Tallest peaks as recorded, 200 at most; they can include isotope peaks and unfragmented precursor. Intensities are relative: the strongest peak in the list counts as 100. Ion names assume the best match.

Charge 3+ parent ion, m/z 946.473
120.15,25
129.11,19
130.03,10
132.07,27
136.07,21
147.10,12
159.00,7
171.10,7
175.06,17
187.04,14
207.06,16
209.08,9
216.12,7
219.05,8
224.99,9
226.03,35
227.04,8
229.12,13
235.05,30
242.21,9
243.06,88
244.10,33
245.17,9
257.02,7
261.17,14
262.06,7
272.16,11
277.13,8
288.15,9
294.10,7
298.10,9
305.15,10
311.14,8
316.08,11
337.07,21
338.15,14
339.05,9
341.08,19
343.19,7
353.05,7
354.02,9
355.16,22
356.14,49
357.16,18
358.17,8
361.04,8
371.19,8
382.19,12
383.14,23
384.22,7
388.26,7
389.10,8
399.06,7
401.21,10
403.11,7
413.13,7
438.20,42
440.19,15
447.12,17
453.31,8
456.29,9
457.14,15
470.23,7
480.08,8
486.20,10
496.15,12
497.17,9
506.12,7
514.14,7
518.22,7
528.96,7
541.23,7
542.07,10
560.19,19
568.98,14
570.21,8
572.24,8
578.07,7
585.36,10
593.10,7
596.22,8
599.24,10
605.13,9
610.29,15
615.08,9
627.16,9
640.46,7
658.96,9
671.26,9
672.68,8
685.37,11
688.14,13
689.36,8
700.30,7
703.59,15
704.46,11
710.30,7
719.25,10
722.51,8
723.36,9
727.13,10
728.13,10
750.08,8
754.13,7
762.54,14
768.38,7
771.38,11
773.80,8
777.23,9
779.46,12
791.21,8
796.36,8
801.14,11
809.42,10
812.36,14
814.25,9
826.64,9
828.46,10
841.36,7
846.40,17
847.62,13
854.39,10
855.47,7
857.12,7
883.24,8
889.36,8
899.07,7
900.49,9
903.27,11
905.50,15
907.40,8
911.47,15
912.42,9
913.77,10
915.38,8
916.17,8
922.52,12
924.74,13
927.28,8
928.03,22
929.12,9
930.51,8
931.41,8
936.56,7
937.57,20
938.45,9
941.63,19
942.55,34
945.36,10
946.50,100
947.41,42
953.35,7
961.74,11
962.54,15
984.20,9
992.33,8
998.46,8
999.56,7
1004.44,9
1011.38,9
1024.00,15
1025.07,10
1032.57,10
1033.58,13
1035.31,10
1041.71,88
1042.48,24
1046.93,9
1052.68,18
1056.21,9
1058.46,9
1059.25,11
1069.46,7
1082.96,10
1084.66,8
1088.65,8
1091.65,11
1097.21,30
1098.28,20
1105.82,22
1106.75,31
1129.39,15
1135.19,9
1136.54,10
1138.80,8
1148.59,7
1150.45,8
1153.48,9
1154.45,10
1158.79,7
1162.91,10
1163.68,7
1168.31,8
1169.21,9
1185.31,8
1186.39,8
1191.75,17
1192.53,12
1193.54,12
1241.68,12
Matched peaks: y1 = 147.10, y2 = 261.17, y4 = 447.12, y5 = 560.19, y8 = 930.51, y9 = 1058.46, y14^2+ = 762.54, y16^2+ = 900.49, y19^2+ = 1041.71, y23^2+ = 1241.68, b2 = 243.06, b3 = 356.14, b4 = 457.14, b5 = 514.14, y20-18^2+ = 1097.21, b2-17 = 226.03, imm F = 120.15
Putative IDs:
1. NQLTGIEPNAFEGASHIQELQLGENK 99%
Modifications: none
Elemental formula: C122H193N35O43
Monoisotopic mass: 2836.3991 Da
Share of listed intensity explained: 17%
Measured neutral mass: 2836.397 Da

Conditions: Species listed for the study: Drosophila melanogaster and Homo sapiens. The digestion used trypsin. Data acquired on Orbitrap Fusion. Fragment tolerance: 0.5 m/z.